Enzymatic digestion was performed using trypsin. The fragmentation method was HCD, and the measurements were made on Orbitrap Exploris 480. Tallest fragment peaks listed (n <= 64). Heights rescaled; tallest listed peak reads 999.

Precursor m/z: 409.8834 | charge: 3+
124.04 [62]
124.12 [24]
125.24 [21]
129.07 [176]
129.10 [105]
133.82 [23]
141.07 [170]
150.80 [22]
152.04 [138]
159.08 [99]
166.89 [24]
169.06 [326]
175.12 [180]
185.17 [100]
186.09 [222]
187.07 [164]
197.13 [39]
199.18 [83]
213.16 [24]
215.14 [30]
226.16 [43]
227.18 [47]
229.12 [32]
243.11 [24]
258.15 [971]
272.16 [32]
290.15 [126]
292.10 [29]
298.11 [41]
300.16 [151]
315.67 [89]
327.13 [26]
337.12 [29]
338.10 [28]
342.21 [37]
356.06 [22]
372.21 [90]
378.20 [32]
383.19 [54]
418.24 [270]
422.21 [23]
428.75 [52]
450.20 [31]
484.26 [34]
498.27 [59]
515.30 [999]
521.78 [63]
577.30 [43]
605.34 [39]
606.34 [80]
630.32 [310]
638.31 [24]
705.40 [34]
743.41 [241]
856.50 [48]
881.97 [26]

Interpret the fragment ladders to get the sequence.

Precursor: m/z 409.8834; charge: 3+; neutral mass: 1226.628 Da.

y series read C-terminus first; origin at water plus a proton (19.018):
y1 175.12: +156.10 = R
y2 290.15: +115.03 = D
y3 418.24: +128.09 = K
y4 515.30: +97.06 = P
y5 630.32: +115.02 = D
y6 743.41: +113.09 = L/I
y7 856.50: +113.09 = L/I
The whole peptide (MH+) lies 371.14 above the last y ion, matching a gap that this step does not resolve

b ions read from the N-terminal end; the starting point is a proton (1.007):
b2 186.09: +185.08 = a mass that would fit A + N, or G + Q
b3 243.11: +57.02 = G

b 243.11 plus y 856.50 differs from the neutral mass plus two protons by 129.03 = E

Putting the steps together: <gap 185.08>GELLDPKDR. This is not a full sequence. Leu and Ile weigh the same, so both are written L.

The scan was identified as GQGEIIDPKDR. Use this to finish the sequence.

GQ weighs 185.080, for the gap of 185.08.
Its calculated mass is 1226.626 Da, and the precursor gives 1226.628.

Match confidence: very strong, 99%
Peak annotations: internal GE-CO = 159.08 | b2-NH3 = 169.06 | y1 = 175.12 | b2 = 186.09 | internal GE = 187.07 | internal II-CO = 199.18 | internal PK = 226.16 | internal II = 227.18 | internal ID = 229.12 | b3 = 243.11 | y4++ = 258.15 | y2 = 290.15 | internal GEI = 300.16 | y5++ = 315.67 | internal IID = 342.21 | y6++ = 372.21 | y3 = 418.24 | y7++ = 428.75 | y8-H2O++ = 484.26 | y4-NH3 = 498.27 | y4 = 515.30 | y9++ = 521.78 | y10-NH3++ = 577.30 | y5 = 630.32 | y6 = 743.41 | y7 = 856.50